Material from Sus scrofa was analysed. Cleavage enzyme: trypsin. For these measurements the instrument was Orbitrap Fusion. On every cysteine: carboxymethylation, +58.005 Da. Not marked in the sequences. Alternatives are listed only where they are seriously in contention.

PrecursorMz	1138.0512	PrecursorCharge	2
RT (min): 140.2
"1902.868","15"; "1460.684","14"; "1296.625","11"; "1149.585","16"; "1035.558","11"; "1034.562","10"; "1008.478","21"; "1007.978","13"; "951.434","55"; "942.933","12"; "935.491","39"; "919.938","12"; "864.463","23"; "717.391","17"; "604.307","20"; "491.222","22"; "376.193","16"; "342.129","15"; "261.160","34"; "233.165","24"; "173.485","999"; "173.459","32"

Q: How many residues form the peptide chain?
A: The peptide has 19 residues.

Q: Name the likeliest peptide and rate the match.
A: IFLPEDTYM(ox)DVAFLLDNSR - very high, 99%

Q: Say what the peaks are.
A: y3 at 376.193; y4 at 491.222; y5 at 604.307; y6 at 717.391; y7 at 864.463; y8 at 935.491; y9 at 1034.562; y10 at 1149.585; y11 at 1296.625; y16++ at 951.434; y17++ at 1007.978; b2 at 261.160; y16-NH3++ at 942.933; a2 at 233.165; PED internal at 342.129; y17++ M+1 at 1008.478; y9 M+1 at 1035.558

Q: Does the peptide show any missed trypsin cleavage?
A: Missed sites: 0.

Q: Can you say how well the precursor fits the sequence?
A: Error 0.0 ppm vs. calculated m/z 1138.0512.

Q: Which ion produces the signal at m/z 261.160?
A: m/z 261.160: b2, the first 2 residues (IF), charge 1+.